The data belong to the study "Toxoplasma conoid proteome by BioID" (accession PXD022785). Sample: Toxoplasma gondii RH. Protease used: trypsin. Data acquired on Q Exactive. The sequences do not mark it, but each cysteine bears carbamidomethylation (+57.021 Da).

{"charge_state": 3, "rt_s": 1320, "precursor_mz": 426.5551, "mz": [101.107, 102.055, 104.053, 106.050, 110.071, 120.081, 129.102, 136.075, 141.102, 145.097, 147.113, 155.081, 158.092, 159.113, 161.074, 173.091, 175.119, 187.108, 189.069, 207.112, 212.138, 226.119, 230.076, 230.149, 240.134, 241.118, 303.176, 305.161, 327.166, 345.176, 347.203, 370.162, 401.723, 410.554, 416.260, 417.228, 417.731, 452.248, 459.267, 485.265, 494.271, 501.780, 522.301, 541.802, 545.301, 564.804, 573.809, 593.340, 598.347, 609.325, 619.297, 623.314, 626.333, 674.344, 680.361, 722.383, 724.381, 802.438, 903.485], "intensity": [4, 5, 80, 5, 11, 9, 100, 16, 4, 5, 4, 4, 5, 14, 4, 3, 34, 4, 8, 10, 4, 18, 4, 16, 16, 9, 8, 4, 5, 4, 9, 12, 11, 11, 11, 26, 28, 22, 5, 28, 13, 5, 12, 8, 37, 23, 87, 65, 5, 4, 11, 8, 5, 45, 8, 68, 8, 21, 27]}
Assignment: MGSVTKEELQR, probability 99%
Modifications: none
Elemental formula: C52H92N16O19S
Calculated mass: 1276.6445 Da
Precursor mass error: -0.8 ppm
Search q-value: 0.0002
Protein match: Mitochondrial-processing peptidase alpha subunit, putative (BN1205_046660, B9PUJ6)
Position in protein: 462-472
Taxon: Toxoplasma gondii
Precursor neutral mass: 1276.643 Da
Peak annotations:
imm. K: 101.11
imm. E: 102.06
imm. M: 104.05
y1-17: 158.09
int SV-28: 159.11
a2: 161.07
y1: 175.12
int SV: 187.11
b2: 189.07
int TK-18: 212.14
int TK: 230.15
y2: 303.18
int GSVT: 345.18
y6(2+): 401.72
y3: 416.26
y7(2+): 452.25
y8(2+): 501.78
y4: 545.30
y10-18(2+): 564.80
y10(2+): 573.81
y5: 674.34
y6: 802.44
y7: 903.49